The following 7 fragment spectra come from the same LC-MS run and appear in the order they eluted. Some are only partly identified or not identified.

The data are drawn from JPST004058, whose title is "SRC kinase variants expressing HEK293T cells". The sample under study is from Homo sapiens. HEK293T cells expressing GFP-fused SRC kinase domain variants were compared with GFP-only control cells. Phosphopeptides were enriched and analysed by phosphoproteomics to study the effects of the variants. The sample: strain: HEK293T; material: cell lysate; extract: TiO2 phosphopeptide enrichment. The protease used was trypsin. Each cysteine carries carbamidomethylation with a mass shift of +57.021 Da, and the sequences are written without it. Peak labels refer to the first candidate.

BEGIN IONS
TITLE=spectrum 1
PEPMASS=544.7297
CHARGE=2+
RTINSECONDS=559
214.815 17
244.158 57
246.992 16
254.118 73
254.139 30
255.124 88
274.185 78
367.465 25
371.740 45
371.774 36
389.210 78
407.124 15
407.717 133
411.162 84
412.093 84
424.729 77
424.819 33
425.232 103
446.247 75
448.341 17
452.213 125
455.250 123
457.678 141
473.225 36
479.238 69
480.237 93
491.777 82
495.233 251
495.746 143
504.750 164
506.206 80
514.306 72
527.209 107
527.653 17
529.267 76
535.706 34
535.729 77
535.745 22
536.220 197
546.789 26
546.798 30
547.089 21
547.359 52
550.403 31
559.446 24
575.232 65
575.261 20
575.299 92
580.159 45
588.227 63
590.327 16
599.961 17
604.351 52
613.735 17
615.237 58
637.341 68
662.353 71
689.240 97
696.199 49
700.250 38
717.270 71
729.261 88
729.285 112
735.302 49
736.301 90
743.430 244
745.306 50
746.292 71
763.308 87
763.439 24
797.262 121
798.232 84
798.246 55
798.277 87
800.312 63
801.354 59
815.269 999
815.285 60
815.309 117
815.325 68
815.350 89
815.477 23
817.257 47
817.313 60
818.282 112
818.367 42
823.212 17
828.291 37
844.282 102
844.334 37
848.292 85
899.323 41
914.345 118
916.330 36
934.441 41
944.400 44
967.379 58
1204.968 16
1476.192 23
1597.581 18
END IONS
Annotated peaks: nothing assigned
Match: none found

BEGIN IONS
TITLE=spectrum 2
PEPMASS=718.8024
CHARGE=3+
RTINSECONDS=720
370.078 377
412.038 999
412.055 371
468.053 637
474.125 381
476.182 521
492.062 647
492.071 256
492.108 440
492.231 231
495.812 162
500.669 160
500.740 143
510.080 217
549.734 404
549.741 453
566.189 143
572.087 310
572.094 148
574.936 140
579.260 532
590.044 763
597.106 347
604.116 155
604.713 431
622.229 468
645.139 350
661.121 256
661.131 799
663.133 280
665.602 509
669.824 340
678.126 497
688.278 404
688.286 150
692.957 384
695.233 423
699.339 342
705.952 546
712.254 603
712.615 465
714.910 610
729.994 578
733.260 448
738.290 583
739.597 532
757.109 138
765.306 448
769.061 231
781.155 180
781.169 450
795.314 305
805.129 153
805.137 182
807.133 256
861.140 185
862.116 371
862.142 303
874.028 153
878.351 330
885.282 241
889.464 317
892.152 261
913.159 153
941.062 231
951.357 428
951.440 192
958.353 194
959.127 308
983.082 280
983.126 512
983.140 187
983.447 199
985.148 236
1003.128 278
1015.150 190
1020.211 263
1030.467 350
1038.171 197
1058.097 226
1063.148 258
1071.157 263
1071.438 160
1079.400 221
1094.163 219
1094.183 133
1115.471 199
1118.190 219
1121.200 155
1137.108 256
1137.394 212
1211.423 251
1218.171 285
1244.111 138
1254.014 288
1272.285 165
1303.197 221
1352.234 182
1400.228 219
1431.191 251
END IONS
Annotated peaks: nothing assigned
Match: not identified

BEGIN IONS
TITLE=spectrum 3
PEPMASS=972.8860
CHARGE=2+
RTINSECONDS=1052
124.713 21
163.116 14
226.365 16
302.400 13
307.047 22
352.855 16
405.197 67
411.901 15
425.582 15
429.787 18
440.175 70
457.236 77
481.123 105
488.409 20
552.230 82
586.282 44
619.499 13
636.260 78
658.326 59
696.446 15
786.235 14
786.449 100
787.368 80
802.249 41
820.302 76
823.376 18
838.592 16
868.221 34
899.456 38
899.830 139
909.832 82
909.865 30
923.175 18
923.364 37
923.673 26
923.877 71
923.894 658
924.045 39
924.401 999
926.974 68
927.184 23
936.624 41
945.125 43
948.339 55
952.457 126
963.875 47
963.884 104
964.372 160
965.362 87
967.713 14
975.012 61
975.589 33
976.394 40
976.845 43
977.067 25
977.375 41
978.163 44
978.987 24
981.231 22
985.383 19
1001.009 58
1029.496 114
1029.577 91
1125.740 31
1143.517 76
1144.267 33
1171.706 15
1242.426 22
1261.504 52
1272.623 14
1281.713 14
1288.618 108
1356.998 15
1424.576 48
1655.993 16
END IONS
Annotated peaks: nothing assigned
Match: unassigned

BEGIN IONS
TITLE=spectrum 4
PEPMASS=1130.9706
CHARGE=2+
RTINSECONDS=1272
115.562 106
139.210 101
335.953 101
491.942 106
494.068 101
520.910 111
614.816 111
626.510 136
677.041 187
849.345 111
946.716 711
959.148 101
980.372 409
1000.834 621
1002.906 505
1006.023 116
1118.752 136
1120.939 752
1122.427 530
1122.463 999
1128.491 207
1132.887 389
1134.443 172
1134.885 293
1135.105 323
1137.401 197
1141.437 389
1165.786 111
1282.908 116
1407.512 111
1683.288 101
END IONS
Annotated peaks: nothing assigned
Match: no confident match

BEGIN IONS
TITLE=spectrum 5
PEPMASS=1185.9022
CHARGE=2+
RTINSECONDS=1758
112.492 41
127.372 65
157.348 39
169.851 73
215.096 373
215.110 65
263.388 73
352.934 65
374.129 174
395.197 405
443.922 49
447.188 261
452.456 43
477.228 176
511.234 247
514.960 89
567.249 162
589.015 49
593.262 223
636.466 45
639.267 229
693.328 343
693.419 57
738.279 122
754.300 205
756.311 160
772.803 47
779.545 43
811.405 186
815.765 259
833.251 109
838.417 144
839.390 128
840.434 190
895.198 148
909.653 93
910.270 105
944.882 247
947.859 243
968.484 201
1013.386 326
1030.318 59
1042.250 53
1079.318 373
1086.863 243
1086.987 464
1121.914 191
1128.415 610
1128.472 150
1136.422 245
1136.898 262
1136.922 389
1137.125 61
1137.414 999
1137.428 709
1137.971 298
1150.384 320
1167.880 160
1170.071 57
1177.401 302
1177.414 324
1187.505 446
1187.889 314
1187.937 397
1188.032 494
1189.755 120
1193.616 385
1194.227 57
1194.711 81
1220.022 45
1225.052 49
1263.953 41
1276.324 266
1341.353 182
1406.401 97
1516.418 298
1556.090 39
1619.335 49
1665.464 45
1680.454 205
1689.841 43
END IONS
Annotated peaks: nothing assigned
Match: not identified

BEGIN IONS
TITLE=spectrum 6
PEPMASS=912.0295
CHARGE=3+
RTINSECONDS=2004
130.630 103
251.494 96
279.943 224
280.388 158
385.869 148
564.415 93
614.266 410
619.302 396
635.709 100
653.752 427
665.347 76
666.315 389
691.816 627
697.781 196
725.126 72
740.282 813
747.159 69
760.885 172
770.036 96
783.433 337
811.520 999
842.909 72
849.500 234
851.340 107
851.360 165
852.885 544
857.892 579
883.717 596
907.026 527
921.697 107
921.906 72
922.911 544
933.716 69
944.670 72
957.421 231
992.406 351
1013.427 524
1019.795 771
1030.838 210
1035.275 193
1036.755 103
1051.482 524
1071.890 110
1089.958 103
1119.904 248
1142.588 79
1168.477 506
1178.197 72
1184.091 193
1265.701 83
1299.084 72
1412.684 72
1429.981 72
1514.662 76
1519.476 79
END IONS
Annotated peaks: nothing assigned
Match: none found

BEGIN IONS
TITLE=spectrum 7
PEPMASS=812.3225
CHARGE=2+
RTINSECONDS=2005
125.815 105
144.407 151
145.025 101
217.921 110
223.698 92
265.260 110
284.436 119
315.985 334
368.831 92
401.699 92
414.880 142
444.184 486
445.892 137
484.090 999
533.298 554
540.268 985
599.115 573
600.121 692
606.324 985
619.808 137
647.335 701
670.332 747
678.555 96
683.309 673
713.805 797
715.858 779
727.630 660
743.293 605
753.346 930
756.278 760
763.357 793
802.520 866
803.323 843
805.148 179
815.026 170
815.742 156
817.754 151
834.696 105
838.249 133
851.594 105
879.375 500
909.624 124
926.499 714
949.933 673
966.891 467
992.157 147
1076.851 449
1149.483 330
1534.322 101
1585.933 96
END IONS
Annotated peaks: nothing assigned
Match: no peptide assigned